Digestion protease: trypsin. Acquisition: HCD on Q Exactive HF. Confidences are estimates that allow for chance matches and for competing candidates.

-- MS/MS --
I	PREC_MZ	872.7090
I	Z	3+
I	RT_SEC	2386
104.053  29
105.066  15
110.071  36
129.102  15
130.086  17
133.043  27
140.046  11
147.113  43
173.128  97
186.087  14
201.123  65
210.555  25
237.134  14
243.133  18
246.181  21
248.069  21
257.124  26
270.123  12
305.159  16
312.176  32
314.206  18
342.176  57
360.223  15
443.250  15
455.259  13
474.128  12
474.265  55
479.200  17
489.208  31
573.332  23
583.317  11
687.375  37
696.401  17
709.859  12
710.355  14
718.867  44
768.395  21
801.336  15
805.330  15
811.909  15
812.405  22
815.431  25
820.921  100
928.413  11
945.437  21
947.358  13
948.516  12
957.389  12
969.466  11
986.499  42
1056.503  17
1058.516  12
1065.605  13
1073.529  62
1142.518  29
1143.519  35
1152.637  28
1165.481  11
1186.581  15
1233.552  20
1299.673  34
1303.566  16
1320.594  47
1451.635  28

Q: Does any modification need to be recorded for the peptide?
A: Yes. To report: carbamidomethylation on C6, carbamidomethylation on C8 and carbamidomethylation on C13.

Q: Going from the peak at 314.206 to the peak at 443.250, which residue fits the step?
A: A residue mass of 129.043, that of glutamate (E), matches the observed gap of 129.044.

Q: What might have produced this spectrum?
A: SIIESC(+57.02)DC(+57.02)TVMSC(+57.02)SGNQNVNNVK, probability 99%

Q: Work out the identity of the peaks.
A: M immonium at 104.053, y1-H2O at 129.102, y1-NH3 at 130.086, C(cam) immonium at 133.043, y1 at 147.113, a2 at 173.128, b2 at 201.123, internal-IE at 243.133, y2 at 246.181, internal-SC(+57.02) at 248.069, b3 at 314.206, internal-QNV at 342.176, y3 at 360.223, b4 at 443.250, y4 at 474.265, y5 at 573.332, y6 at 687.375, b7 at 805.330, y7 at 815.431, b8-H2O at 947.358, y9-NH3 at 969.466, y9 at 986.499, y10-NH3 at 1056.503, y10 at 1073.529, b10 at 1165.481, y11 at 1233.552, y12-NH3 at 1303.566, y12 at 1320.594, y13 at 1451.635

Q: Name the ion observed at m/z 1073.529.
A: m/z 1073.529 = y10; the last 10 residues (SGNQNVNNVK), charge 1+.